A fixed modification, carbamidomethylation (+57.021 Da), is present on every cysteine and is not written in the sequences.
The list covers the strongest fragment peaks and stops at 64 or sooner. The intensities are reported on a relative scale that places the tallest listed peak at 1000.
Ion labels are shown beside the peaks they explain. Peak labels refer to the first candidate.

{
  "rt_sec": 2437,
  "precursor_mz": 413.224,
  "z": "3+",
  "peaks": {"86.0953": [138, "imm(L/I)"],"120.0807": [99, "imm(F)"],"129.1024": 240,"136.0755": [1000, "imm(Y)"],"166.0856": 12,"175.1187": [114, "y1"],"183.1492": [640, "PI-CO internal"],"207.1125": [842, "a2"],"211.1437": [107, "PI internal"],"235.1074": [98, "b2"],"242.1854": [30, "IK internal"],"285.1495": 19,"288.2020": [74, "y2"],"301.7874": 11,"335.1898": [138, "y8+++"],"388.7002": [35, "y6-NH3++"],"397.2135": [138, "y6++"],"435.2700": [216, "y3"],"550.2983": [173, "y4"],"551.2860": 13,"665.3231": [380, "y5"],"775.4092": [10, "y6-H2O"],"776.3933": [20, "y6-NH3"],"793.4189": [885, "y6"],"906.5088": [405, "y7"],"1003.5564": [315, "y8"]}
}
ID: AYPIKDDFLR
P(correct): 99%
Alternatives: n/a
Mods: none
Formula: C58H88N14O16
Calculated monoisotopic mass: 1236.6503 Da
Share of listed intensity explained: 95%
Protein match: Glucose-methanol-choline oxidoreductase N-terminal domain-containing protein (SMACR_06860, A0A8S8Z9Q7)
Position in protein: 157-166
Species: Sordaria macrospora
Precursor neutral mass: 1236.650 Da
Residues whose order the peaks leave open: A1-Y2

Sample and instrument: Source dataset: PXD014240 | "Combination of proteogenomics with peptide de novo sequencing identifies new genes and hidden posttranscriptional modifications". Source organism: Sordaria macrospora. Sample conditions: strain: R19027 (wild type); genotype: wild type; genome: PRJNA391581; material: mycelium; time: 7 days; medium: BMM liquid medium; method: trypsin digestion, pH 8. Proteins were cut into peptides with trypsin.